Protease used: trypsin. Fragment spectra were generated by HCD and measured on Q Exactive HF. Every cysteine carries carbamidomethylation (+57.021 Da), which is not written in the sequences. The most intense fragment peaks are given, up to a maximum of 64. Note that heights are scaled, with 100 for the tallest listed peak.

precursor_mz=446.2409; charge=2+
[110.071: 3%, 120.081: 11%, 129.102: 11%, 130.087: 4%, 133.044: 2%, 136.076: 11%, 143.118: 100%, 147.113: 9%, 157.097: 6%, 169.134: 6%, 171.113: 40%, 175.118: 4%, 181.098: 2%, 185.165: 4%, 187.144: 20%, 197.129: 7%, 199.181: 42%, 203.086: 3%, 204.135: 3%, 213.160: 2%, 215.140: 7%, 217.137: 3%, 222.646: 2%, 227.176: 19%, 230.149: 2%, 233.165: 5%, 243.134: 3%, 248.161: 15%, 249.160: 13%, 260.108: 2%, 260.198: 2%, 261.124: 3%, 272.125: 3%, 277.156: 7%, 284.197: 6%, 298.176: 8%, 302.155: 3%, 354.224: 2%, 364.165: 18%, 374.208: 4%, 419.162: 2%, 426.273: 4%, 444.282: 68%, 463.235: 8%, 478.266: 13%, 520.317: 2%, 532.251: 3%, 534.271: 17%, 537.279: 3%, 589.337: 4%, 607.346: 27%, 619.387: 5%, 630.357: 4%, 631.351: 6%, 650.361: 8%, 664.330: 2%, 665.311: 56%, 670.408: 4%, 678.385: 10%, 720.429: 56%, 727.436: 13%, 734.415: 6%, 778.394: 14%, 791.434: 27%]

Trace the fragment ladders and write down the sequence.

In neutral form, the 2+ precursor at m/z 446.2409 has a mass of 890.467 Da.

y ladder, read from the C-terminal end, beginning with water plus a proton (19.018):
y1 147.113: +128.095 = K
y2 204.135: +57.022 = G
y3 364.165: +160.030 = C(+57.02)
y4 463.235: +99.070 = V
y5 534.271: +71.036 = A
y6 665.311: +131.040 = M
y7 778.394: +113.083 = L/I
Intact peptide (MH+) less the final y ion: 113.08 = L/I

The match is ILMAVCGK (calculated mass 890.472 Da). The steps do not tell L from I, so the letters chosen there are not shown by the ladders.

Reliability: 90%
Peak identities: 665.311 -> y6, 199.181 -> a2, 227.176 -> b2, 364.165 -> y3, 534.271 -> y5, 778.394 -> y7, 129.102 -> y1-H2O, 147.113 -> y1, 463.235 -> y4, 130.087 -> y1-NH3, 302.155 -> int MAV, 204.135 -> y2, 133.044 -> Imm-C(cam)
Likely also present: VGDVM(ox)IIK, charge 2, m/z 445.75; its peaks: 157.097 -> b2, 260.198 -> y2, 272.125 -> b3, 520.317 -> y4, 619.387 -> y5, 734.415 -> y6, 791.434 -> y7